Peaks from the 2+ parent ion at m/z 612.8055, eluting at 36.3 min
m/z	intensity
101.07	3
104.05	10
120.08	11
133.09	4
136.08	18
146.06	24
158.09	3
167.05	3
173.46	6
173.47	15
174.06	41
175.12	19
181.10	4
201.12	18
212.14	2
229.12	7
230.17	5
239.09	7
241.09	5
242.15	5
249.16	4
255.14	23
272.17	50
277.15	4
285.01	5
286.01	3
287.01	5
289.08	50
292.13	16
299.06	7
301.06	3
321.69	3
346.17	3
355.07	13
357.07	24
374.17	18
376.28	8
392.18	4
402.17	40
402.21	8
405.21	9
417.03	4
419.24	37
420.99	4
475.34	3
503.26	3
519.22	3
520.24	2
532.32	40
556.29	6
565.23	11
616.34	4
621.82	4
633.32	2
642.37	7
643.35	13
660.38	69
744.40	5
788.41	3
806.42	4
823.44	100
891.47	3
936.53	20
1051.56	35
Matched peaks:
* 101.07 = Imm-Q
* 104.05 = Imm-M
* 120.08 = Imm-F
* 136.08 = Imm-Y
* 146.06 = a1
* 158.09 = y1-NH3
* 174.06 = b1
* 175.12 = y1
* 201.12 = internal DL-CO
* 229.12 = internal DL
* 242.15 = internal QL
* 249.16 = internal LY-CO
* 255.14 = y2-NH3
* 272.17 = y2
* 277.15 = internal LY
* 289.08 = b2
* 292.13 = internal YQ
* 374.17 = a3
* 392.18 = internal DLY
* 402.17 = b3
* 402.21 = y3-NH3
* 405.21 = internal LYQ
* 419.24 = y3
* 520.24 = internal DLYQ
* 532.32 = y4
* 565.23 = b4
* 643.35 = y5-NH3
* 660.38 = y5
* 806.42 = y6-NH3
* 823.44 = y6
* 936.53 = y7
* 1051.56 = y8
Best match: [Acetyl]-MDLYQLFPR [almost certain]
Modifications: acetylation on the N-terminus
Mass error: -3.6 ppm
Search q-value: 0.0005
From protein: Copper transport protein (CTHT_0012870, G0S1A2)
Residues: 1-9
Protein's organism: Chaetomium thermophilum
Precursor neutral mass: 1223.596 Da

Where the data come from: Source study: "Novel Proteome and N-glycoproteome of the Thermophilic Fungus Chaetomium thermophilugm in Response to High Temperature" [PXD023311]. Species sampled: Thermochaetoides thermophila. Conditions of this sample: strain: CGMCC 3.17990; material: mycelium; medium: CCM medium; time: 3 days growth; temperature: 30, 50 and 55 °C mixed in one TMT set; fraction: 12. For digestion, trypsin was used. The instrument was Q Exactive Plus, and the fragmentation method was HCD.